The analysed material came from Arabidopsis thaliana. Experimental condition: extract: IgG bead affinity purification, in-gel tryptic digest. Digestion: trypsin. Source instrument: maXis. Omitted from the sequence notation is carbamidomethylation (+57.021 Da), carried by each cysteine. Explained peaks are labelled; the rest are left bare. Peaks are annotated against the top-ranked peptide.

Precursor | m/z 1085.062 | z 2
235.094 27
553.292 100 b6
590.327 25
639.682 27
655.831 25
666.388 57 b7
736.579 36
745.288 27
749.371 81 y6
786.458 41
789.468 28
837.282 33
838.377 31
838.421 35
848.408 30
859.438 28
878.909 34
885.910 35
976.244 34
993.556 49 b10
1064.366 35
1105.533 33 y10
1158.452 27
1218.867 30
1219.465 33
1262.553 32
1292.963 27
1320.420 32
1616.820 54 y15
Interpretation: (+26.02)-LADGAVLIVDAAEGVMVNTER, probability 35%
Precursor neutral mass: 2168.109 Da